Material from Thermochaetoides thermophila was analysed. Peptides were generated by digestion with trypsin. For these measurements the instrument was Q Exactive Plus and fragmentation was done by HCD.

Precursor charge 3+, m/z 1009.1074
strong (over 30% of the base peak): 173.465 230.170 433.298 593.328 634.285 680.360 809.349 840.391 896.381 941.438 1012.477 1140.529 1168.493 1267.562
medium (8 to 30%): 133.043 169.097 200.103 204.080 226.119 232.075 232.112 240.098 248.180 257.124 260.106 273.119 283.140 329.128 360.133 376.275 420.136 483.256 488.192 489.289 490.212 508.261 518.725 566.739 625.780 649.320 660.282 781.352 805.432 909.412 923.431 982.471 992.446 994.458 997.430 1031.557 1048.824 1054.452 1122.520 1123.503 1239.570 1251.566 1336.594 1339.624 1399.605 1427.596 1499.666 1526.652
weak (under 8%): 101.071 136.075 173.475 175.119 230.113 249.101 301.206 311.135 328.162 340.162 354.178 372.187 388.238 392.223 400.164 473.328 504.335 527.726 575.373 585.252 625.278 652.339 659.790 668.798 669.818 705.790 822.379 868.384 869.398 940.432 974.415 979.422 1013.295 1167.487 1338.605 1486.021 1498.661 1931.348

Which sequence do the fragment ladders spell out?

The precursor, m/z 1009.1074 with charge state 3+, has neutral mass 3024.300 Da.

y series read C-terminus first; origin at water plus a proton (19.018):
y1 376.275: +357.257 = K(+229.16)
y2 433.298: +57.023 = G
y3 593.328: +160.030 = C(+57.02)
y4 680.360: +87.032 = S
y5 840.391: +160.031 = C(+57.02)
y6 941.438: +101.047 = T
y7 1012.477: +71.039 = A
y8 1140.529: +128.052 = Q
y10 1339.624: +199.095 = a gap that fits A + Q (order open)
y11 1499.666: +160.042 = C(+57.02)
From the last y ion to the intact peptide (MH+): 1525.64 = a stretch of undetermined residues

b series read N-terminus first; origin at a proton (1.007):
b1 301.206: +300.199 = A with the terminal +229.16
b2 388.238: +87.032 = S
b3 489.289: +101.051 = T
b4 649.320: +160.031 = C(+57.02)
b5 809.349: +160.029 = C(+57.02)
b6 896.381: +87.032 = S
b7 997.430: +101.049 = T
b8 1054.452: +57.022 = G
b9 1168.493: +114.041 = N
b10 1267.562: +99.069 = V
b11 1427.596: +160.034 = C(+57.02)
b12 1526.652: +99.056 = V

These steps get as far as (+229.16)-ASTC(+57.02)C(+57.02)STGNVC(+57.02)VC(+57.02)[199.095]QATC(+57.02)SC(+57.02)GK(+229.16), leaving the gaps open.

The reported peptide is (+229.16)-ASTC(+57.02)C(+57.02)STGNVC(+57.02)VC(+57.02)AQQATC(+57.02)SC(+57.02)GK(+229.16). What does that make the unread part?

- AQ: calculated 199.096, observed 199.095
The whole peptide comes to 3024.306 Da, against 3024.300 measured.

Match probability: 99%
Assignments: [(101.07, "immonium Q"), (133.04, "immonium C(cam)"), (200.10, "int(AQ)"), (204.08, "int(C(+57.02)A-CO)"), (230.17, "tag ion"), (232.08, "int(C(+57.02)A)"), (232.11, "int(VC(+57.02)-CO)"), (257.12, "int(QQ)"), (260.11, "int(VC(+57.02))"), (273.12, "int(TGN)"), (301.21, "b1"), (328.16, "int(AQQ)"), (360.13, "int(C(+57.02)AQ)"), (372.19, "int(TGNV)"), (376.28, "y1"), (388.24, "b2"), (420.14, "int(C(+57.02)VC(+57.02))"), (433.30, "y2"), (488.19, "int(C(+57.02)AQQ)"), (489.29, "b3"), (593.33, "y3"), (649.32, "b4"), (680.36, "y4"), (781.35, "a5"), (809.35, "b5"), (822.38, "y5-H2O"), (840.39, "y5"), (868.38, "a6"), (896.38, "b6"), (923.43, "y6-H2O"), (941.44, "y6"), (979.42, "b7-H2O"), (994.46, "y7-H2O"), (997.43, "b7"), (1012.48, "y7"), (1054.45, "b8"), (1122.52, "y8-H2O"), (1123.50, "y8-NH3"), (1140.53, "y8"), (1168.49, "b9"), (1239.57, "a10"), (1251.57, "y9-NH3"), (1267.56, "b10"), (1339.62, "y10"), (1399.61, "a11"), (1427.60, "b11"), (1498.66, "a12"), (1499.67, "y11"), (1526.65, "b12")]